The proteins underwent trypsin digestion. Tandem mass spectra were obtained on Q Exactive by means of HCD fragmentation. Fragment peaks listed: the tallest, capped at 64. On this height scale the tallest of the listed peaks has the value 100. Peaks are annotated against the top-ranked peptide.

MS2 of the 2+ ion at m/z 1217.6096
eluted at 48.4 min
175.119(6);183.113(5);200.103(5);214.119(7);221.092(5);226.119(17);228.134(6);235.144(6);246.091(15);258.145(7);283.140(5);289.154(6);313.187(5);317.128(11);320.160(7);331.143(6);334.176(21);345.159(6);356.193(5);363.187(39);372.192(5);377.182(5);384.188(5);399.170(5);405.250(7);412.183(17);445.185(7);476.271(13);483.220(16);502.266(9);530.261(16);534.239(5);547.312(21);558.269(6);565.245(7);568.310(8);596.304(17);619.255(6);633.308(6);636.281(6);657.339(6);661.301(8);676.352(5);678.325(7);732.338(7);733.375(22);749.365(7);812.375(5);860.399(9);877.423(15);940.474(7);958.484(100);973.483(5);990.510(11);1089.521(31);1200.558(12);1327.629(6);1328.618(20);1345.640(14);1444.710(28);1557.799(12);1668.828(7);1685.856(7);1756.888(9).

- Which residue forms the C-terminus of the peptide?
  K, that is, lysine.

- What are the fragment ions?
  y3 +SEK	363.187
y4 +I	476.271
y5 +A	547.312
y6 +E	676.352
y7 +G	733.375
y9 +PQ	958.484
y10 +M	1089.521
y12 +QQ	1345.640
y13 +V	1444.710
y14 +I	1557.799
y15 +Q	1685.856
y16 +A	1756.888
b3 +IGY	334.176
b6 +VNM	678.325
b7 +A	749.365
b8 +Q	877.423
b9 +I	990.510
y2-H2O	258.145
y9-H2O	940.474
y11-NH3	1200.558
y12-H2O	1327.629
y12-NH3	1328.618
y15-NH3	1668.828
b5-NH3	530.261
b6-NH3	661.301
b7-NH3	732.338
b8-NH3	860.399
b9-NH3	973.483
internal-AQ	200.103
internal-VN	214.119
internal-GY	221.092
internal-PQ	226.119
internal-VQ	228.134
internal-NM	246.091
internal-PQG	283.140
internal-AQI	313.187
internal-NMA	317.128
internal-GYV	320.160
internal-MAQ	331.143
internal-VNM	345.159
internal-VQQ	356.193
internal-YVN	377.182
internal-PQGE	412.183
internal-NMAQ	445.185
internal-PQGEA	483.220
internal-PQGEAI	596.304

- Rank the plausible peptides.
    IGYVNMAQIVQQMPQGEAISEK - high, 99%

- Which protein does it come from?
  Chaperone protein skp (VSAL_I2418, B6EK48), residues 32 to 53.

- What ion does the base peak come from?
  mz=958.484; ion=y9; description=the last 9 residues (PQGEAISEK), charge 1+